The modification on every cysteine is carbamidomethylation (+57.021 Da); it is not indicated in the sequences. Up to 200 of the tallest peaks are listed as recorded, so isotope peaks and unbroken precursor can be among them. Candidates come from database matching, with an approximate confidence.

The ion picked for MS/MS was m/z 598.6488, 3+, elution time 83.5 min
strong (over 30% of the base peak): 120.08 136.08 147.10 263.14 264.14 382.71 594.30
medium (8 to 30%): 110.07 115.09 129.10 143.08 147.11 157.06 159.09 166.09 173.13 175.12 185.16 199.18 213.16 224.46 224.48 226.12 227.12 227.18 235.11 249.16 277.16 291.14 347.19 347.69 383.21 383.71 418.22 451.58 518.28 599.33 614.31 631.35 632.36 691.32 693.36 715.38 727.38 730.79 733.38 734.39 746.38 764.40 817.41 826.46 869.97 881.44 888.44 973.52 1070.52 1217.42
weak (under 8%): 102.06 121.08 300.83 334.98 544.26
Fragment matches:
m/z 110.07: immonium H
m/z 175.12: y1
m/z 347.19: b8(2+)
m/z 347.69: b8(2+) 13C
m/z 382.71: b9(2+)
m/z 383.21: b9(2+) 13C
m/z 383.71: b9(2+) 13C2
m/z 418.22: b10(2+)
m/z 594.30: b7
m/z 631.35: y6
m/z 693.36: b8
m/z 746.38: y7
m/z 764.40: b9
m/z 817.41: y8
m/z 888.44: y9
Assignment: AHATAAAVAAAAADINASAR [90%]
Molecular formula: C74H124N26O26; Precursor error: +3.7 ppm; Matched intensity: 27%; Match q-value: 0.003; Neutral mass: 1792.925 Da

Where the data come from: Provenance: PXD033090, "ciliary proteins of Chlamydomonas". Organism of origin: Chlamydomonas reinhardtii. Recorded for this sample: strain: 21gr (CC-1690, mt+); genotype: wild type; material: cilia. The digesting enzyme was trypsin. The fragmentation method was HCD, and the measurements were made on Q Exactive HF.